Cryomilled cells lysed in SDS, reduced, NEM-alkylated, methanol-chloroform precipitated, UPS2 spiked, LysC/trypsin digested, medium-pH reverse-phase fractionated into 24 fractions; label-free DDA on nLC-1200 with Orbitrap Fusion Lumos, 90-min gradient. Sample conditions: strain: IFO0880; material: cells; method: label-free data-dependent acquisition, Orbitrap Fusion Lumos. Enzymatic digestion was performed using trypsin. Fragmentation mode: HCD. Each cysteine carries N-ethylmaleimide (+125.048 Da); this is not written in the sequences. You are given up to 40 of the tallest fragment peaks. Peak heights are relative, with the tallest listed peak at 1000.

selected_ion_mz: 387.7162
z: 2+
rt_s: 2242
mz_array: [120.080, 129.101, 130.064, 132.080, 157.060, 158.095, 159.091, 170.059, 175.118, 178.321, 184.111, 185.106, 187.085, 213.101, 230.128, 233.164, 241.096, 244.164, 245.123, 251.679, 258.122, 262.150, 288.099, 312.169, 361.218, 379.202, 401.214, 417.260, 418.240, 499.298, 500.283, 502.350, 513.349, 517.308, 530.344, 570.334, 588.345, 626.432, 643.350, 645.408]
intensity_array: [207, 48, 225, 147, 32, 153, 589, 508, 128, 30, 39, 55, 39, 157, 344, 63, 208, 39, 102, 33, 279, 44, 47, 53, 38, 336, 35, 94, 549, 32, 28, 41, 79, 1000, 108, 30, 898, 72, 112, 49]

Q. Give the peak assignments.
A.
y1 +R: 175.118
y2 +S: 262.150
y3 +V: 361.218
y4 +G: 418.240
y5 +V: 517.308
y6 +A: 588.345
b2 +WA: 258.122
y2-NH3: 245.123
y4-NH3: 401.214
y5-H2O: 499.298
y5-NH3: 500.283
y6-H2O: 570.334
a2: 230.128
precursor-NH3^2+: 379.202
imm W: 159.091

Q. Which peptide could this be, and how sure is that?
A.
#1 WAVGVSR | 0.99

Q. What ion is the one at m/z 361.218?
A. That's y3 at m/z 361.218, in other words the last 3 residues (VSR), charge 1+.

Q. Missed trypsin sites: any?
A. No site was missed.

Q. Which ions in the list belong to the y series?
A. y1, y2, y3, y4, y5 and y6.